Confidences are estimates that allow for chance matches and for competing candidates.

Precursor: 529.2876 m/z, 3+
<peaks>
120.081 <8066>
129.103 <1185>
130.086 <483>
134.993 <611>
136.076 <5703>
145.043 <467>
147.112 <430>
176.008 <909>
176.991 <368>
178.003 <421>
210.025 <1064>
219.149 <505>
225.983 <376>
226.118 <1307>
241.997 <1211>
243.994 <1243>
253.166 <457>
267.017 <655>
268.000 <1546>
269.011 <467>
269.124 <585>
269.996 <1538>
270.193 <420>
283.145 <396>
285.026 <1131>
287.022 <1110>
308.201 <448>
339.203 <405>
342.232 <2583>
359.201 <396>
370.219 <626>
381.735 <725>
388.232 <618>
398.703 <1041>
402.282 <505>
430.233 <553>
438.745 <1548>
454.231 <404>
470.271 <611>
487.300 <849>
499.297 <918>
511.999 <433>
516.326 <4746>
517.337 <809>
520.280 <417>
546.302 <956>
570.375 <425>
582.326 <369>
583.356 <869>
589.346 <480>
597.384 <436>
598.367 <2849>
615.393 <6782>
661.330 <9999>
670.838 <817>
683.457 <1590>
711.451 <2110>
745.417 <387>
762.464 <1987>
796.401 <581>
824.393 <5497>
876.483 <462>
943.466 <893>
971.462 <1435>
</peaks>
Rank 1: LRFEDYFVNRVK, probability 99%
Modifications: none
Formula: C74H112N20O19
Calculated mass: 1584.8413 Da
Precursor error: -0.2 ppm
Backbone bonds with an ion: 9 of 11
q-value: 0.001
Residues whose order the peaks leave open: L1-R2, F3-E4
Ion assignments: 147.112 -> y1 | 402.282 -> y3 | 516.326 -> y4 | 615.393 -> y5 | 308.201 -> y5²⁺ | 762.464 -> y6 | 381.735 -> y6²⁺ | 270.193 -> b2 | 546.302 -> b4 | 661.330 -> b5 | 824.393 -> b6 | 971.462 -> b7 | 670.838 -> b10²⁺ | 129.103 -> y1-H2O | 130.086 -> y1-NH3 | 499.297 -> y4-NH3 | 598.367 -> y5-NH3 | 253.166 -> b2-NH3 | 796.401 -> a6 | 943.466 -> a7 | 370.219 -> VNR internal | 120.081 -> imm F | 136.076 -> imm Y

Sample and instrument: Origin (species): Arabidopsis thaliana. In vitro reconstitution of auxin-triggered, SCF-TIR1-dependent ubiquitylation of the Arabidopsis AUX/IAA proteins IAA7 and IAA12, analysed by LC-MS to map ubiquitylated lysines. Related experiments use DSBU crosslinking mass spectrometry of TIR1-AUX/IAA complexes with and without auxin. Digest: trypsin. The peptides were measured on Q Exactive Plus.